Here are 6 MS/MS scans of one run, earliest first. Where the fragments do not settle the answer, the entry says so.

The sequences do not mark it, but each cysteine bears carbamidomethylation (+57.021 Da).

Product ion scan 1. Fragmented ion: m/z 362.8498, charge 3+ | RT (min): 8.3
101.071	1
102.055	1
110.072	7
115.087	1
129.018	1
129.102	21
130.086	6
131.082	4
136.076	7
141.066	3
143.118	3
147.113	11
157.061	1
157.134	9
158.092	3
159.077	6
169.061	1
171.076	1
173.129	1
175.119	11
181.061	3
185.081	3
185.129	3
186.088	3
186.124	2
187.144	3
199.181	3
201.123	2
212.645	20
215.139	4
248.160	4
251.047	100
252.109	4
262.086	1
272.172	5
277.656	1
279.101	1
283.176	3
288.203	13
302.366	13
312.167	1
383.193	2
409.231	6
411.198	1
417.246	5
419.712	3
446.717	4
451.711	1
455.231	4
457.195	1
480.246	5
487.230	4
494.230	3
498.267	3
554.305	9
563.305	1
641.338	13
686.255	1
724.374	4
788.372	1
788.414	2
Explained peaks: no ion series assigned
Candidate: no reliable match
Measured neutral mass: 1085.528 Da

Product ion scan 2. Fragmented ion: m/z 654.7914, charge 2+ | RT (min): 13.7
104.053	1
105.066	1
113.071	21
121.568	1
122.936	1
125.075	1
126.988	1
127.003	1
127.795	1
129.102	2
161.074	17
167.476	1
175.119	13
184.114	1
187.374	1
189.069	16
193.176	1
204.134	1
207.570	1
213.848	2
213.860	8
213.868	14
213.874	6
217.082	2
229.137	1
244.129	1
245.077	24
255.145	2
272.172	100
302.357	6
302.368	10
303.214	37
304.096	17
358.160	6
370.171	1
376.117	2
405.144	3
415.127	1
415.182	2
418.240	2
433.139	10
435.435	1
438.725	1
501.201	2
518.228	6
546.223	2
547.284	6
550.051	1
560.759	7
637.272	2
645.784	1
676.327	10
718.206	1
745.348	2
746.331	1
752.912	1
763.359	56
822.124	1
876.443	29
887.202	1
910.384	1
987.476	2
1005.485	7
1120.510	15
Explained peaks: no ion series assigned
Candidate: unidentified
Measured neutral mass: 1307.568 Da

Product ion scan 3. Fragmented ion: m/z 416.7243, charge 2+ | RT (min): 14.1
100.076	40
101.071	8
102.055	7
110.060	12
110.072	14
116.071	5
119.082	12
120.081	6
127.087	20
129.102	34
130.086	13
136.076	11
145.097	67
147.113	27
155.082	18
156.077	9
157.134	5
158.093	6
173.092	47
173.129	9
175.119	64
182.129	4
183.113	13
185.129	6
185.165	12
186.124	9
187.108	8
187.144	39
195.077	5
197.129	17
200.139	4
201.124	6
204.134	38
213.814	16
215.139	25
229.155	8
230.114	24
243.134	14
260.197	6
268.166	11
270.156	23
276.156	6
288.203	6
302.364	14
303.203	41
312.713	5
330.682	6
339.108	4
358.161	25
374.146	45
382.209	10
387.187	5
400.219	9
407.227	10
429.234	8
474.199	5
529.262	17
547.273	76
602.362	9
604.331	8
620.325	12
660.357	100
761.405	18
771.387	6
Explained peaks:
| m/z | ion |
|---|---|
| 147.11 | y1 +K |
| 204.13 | y2 +G |
| 303.20 | y3 +V |
| 547.27 | y5 +ED |
| 660.36 | y6 +L |
| 330.68 | y6++ |
| 761.41 | y7 +T |
| 173.09 | b2 +AT |
| 129.10 | y1-H2O |
| 130.09 | y1-NH3 |
| 186.12 | y2-H2O |
| 187.11 | y2-NH3 |
| 400.22 | y4-H2O |
| 529.26 | y5-H2O |
| 155.08 | b2-H2O |
| 268.17 | b3-H2O |
| 145.10 | a2 |
| 187.14 | int TL-CO |
| 197.13 | int TL-H2O |
| 215.14 | int TL |
| 243.13 | int LE |
| 358.16 | int LED |
| 102.06 | imm E |
Candidate: ATLEDVGK
How sure: 95%
Could also be: nothing close
Intensity explained: 57%
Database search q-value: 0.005
Measured neutral mass: 831.434 Da

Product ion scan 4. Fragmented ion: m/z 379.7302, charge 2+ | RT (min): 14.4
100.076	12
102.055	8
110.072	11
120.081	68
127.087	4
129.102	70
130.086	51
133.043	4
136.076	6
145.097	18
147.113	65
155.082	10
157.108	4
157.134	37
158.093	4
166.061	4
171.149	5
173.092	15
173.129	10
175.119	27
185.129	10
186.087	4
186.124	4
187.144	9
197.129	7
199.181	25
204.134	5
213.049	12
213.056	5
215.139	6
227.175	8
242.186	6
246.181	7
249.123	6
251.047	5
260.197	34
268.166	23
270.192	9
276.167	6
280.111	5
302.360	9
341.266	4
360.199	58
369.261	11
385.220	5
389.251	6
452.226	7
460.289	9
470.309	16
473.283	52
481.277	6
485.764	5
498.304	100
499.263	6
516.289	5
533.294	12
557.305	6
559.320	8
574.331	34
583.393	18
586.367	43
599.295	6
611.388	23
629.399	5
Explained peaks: no ion series assigned
Candidate: none found
Measured neutral mass: 757.446 Da

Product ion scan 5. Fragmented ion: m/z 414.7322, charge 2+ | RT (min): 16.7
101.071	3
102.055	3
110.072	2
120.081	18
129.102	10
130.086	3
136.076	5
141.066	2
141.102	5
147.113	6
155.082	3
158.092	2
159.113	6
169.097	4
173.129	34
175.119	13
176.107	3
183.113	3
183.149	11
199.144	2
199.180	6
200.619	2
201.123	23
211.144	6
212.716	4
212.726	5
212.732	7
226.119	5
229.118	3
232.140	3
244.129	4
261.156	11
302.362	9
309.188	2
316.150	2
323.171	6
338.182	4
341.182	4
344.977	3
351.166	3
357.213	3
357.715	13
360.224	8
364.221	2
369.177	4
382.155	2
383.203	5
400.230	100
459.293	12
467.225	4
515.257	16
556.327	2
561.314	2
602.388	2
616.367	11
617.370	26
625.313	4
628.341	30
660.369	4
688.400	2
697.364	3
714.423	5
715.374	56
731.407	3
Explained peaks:
| m/z | ion |
|---|---|
| 175.12 | y1 +R |
| 232.14 | y2 +G |
| 660.37 | y6 |
| 731.41 | y7 +A |
| 169.10 | b2 +PA |
| 158.09 | y1-NH3 |
| 141.10 | a2 |
Candidate: PASLIDGR
How sure: 40%
Could also be: LSPGAEVR (5%)
Measured neutral mass: 827.450 Da

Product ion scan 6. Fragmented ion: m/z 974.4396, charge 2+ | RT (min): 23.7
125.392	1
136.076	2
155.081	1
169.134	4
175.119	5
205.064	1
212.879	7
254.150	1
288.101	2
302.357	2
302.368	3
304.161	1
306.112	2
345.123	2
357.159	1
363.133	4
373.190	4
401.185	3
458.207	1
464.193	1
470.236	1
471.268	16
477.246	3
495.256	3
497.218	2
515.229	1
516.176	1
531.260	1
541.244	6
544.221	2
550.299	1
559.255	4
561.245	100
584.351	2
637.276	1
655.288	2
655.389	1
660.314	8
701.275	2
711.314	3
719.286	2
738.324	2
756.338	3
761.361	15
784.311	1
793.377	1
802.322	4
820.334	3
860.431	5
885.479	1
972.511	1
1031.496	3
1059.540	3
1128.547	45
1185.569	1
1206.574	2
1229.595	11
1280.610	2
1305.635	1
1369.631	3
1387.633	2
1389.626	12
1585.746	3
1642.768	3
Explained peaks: no ion series assigned
Candidate: unknown
Measured neutral mass: 1946.865 Da

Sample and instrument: Species: Legionella pneumophila. Enzymatic digestion was performed using trypsin. Instrument: Q Exactive (fragmentation by HCD).